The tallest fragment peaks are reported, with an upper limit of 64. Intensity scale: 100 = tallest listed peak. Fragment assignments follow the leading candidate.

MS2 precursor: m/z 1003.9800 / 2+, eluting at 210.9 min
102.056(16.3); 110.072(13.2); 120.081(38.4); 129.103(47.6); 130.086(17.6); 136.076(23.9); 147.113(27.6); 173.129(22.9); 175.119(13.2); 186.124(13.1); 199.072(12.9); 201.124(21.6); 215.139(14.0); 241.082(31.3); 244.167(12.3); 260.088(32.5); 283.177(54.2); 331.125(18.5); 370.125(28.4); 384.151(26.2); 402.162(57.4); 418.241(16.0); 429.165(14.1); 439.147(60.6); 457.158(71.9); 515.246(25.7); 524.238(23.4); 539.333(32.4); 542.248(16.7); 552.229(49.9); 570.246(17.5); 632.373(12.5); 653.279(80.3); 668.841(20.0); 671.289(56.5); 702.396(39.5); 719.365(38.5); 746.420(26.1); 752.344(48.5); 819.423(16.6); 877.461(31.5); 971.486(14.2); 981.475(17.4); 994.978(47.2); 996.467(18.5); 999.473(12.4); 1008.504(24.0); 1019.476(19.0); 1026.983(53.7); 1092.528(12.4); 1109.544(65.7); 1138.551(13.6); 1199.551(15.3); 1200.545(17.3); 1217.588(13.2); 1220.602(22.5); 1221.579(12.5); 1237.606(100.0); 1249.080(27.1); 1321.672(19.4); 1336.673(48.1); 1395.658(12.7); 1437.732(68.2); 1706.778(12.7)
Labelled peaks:
- y1 +K, 147.113
- y3 +RD, 418.241
- y5 +TL, 632.373
- y6 +N, 746.420
- y7 +M, 877.461
- y8 +M, 1008.504
- y9 +T, 1109.544
- y10 +Q, 1237.606
- y11 +V, 1336.673
- y11 2+, 668.841
- y12 +T, 1437.732
- y12 2+, 719.365
- y14 2+ +SI, 819.423
- b2 +[Gln->pyro-Glu]-QE, 241.082
- b3 +E, 370.125
- b4 +S, 457.158
- b5 +I, 570.246
- b6 +T, 671.289
- b9 +VQT, 999.473
- y1-H2O, 129.103
- y1-NH3, 130.086
- y9-NH3, 1092.528
- b4-H2O, 439.147
- b5-H2O, 552.229
- b6-H2O, 653.279
- b7-H2O, 752.344
- a4, 429.165
- a5, 542.248
- prec-H2O 2+, 994.978
- int(SI-CO), 173.129
- int(SI), 201.124
- int(IT), 215.139
- Imm-E, 102.056
Putative peptide: [Gln->pyro-Glu]-QEESITVQTMMNTLRDK
How sure: 0.99
Modified residues: cyclisation to pyroglutamate on the N-terminus; Formula: C82H139N23O31S2; Error: +0.3 ppm; Protein: Secernin-1 (SCRN1, Q12765); Protein's organism: Homo sapiens; Observed mass: 2005.945 Da; Order not shown by the fragments: Q1-E2, T13-L14, R15-D16

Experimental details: Sample: Homo sapiens. Sample details: material: cells; extract: HLA class I bound peptides (immunoprecipitation); fraction: SCX fraction 2. These are HCD spectra.